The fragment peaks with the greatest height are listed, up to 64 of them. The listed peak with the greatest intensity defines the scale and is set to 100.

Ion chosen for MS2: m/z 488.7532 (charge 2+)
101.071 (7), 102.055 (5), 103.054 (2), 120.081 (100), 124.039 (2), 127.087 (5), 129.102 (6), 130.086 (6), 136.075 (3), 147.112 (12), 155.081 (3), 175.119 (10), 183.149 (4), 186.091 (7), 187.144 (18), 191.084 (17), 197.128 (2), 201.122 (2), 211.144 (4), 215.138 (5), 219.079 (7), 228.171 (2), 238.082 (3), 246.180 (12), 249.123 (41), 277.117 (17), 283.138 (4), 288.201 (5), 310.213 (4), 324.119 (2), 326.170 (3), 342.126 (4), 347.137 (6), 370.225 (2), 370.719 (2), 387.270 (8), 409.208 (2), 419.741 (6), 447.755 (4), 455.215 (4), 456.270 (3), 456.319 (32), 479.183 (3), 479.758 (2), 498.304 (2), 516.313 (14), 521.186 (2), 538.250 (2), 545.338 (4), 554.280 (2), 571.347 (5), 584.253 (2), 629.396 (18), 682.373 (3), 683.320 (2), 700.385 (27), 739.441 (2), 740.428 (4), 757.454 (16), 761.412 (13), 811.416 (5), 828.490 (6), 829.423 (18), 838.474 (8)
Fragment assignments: 102.055 -> immonium E | 120.081 -> immonium F | 129.102 -> y1-H2O | 130.086 -> y1-NH3 | 147.112 -> y1 | 183.149 -> int. PI-CO | 211.144 -> int. PI | 228.171 -> y2-H2O | 246.180 -> y2 | 249.123 -> a2 | 277.117 -> b2 | 310.213 -> int. PIV | 324.119 -> int. EDP-H2O | 326.170 -> int. DPI | 342.126 -> int. EDP | 455.215 -> int. EDPI | 456.319 -> y4 | 521.186 -> b4 | 571.347 -> y5 | 682.373 -> y6-H2O | 700.385 -> y6 | 811.416 -> y7-H2O | 829.423 -> y7
Leading candidate: FEEDPIVK
P(correct): 99%
Could also be: -
PTMs: none
Elemental formula: C45H69N9O15
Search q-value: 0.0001
Taxon: Marchantia polymorpha

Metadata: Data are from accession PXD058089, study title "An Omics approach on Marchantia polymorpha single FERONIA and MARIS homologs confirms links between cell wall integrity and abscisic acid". Sample source (organism): Marchantia polymorpha. The sample: run type: fraction series; material: thallus with rhizoids; pooled conditions: Tak-1, Tak-2, Mpfer-1, Mpmri-1; extract: strong cation exchange fractionation; fraction: SCX fraction 5. The protein sample was treated with trypsin for digestion. Spectra from Q Exactive Plus, fragmentation method HCD.